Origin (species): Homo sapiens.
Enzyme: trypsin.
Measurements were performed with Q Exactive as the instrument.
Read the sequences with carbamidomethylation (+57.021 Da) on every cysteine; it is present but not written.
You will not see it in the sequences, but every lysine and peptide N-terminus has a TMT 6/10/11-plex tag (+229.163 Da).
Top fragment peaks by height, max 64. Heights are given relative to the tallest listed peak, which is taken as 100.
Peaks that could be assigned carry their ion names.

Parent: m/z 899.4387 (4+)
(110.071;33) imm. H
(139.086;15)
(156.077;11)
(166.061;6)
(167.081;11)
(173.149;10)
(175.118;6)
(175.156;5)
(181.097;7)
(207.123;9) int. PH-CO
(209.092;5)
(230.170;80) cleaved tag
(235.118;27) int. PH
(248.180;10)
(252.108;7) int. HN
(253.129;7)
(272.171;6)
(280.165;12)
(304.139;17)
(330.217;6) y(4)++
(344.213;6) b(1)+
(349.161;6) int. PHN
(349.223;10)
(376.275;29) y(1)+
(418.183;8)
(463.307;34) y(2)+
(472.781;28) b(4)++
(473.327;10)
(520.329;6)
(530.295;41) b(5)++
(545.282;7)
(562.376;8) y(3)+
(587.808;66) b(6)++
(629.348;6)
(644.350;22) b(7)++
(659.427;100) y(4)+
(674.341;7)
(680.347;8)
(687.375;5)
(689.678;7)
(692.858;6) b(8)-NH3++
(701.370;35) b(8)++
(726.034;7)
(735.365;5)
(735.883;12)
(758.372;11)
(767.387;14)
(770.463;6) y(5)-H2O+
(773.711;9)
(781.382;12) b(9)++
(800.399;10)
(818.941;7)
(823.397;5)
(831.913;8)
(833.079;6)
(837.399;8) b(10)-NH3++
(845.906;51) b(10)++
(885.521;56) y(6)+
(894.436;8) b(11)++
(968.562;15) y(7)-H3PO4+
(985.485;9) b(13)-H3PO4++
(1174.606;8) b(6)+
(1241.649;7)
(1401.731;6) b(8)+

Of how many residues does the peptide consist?
24 residues in total.

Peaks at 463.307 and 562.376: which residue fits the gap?
The gap amounts to 99.069; the matching residue is valine (V) at residue mass 99.068.

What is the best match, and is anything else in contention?
NKQDDDLNCEPLS(+79.97)PHNIT(+79.97)PEPVSK
Reliability: 99%

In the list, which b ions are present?
b1, b4, b5, b6, b7, b8, b9, b10 and b11.

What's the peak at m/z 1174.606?
The annotation at m/z 1174.606 is b(6)+, which stands for the first 6 residues (NKQDDD), charge 1+.